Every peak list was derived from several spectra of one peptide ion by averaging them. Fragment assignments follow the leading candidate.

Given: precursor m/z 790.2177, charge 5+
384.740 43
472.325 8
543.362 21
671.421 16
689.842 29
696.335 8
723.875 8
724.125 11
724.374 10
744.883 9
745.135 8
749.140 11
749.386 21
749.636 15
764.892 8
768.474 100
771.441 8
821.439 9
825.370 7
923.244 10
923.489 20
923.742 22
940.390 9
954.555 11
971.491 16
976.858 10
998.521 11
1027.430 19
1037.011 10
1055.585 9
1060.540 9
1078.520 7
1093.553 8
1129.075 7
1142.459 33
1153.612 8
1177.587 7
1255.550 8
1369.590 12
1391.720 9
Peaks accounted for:
472.325,y(4)
543.362,y(5) +A
671.421,y(6) +Q
768.474,y(7) +P
384.740,y(7)²⁺
954.555,y(8) +W
1153.612,y(21)²⁺
1078.520,b(10)
1177.587,b(11) +V
1391.720,b(13) +LT
764.892,b(14)²⁺ +H
821.439,b(15)²⁺ +I
971.491,b(18)²⁺ +GNE
1037.011,b(19)²⁺ +M
1093.553,b(20)²⁺ +L
1129.075,b(21)²⁺ +A
998.521,b(28)³⁺
1060.540,b(29)³⁺ +W
What it could be: {"SGISFVDRSEVLTHIGNEMLAKGVVHDTWPQALIAR": 0.90}
Modified residues: none
Theoretical neutral mass: 3946.0523 Da
Explained intensity: 51%
Backbone bonds with an ion: 14 of 35
From protein: PTS system galactitol-specific EIIA component (gatA, P69828)
Protein positions: 8-43
Protein's organism: Escherichia coli
Order not shown by the fragments: S1-E10, L12-T13, G16-E18, K22-T28, L33-R36

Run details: The specimen is from Escherichia coli. Peptides were fragmented with HCD.